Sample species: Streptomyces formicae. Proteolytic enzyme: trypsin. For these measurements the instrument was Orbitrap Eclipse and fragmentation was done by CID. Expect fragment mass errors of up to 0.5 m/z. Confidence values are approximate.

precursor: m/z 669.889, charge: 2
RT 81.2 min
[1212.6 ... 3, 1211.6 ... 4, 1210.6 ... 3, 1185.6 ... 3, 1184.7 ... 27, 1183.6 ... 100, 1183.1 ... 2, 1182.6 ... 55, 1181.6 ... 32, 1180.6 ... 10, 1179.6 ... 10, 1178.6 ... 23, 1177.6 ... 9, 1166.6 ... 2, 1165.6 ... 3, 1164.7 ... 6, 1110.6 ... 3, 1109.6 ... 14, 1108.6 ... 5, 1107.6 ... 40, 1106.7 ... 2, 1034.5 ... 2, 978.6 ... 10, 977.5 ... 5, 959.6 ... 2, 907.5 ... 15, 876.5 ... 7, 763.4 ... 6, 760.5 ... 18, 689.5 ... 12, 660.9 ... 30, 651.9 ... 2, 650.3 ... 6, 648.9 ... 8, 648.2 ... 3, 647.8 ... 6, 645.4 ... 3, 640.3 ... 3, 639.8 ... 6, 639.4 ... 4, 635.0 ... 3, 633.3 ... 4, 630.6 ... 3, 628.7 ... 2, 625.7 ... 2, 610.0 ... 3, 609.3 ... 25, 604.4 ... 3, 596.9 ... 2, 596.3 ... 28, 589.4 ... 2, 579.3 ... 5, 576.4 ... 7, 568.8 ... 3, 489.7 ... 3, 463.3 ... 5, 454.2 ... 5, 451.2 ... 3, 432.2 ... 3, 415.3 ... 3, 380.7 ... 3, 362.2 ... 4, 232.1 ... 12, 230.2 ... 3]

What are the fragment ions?
232.1 → y2
432.2 → y4
579.3 → y5
650.3 → y6
763.4 → y7
876.5 → y8
977.5 → y9
362.2 → b1
463.3 → b2
576.4 → b3
689.5 → b4
760.5 → b5
907.5 → b6
978.6 → b7
1107.6 → b8
1164.7 → b9
633.3 → y6-NH3
959.6 → y9-H2O
660.9 → precursor-H2O^2
1108.6 → b8 13C
1165.6 → b9 13C

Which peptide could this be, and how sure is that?
[TMTpro]-GTLLAFAEGR
Certainty: confident

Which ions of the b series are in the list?
b1, b2, b3, b4, b5, b6, b7, b8 and b9.

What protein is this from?
exo-alpha-sialidase (KY5_6912c, A0A291QJD6), residues 69 to 78.

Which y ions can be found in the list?
y2, y4, y5, y6, y7, y8 and y9.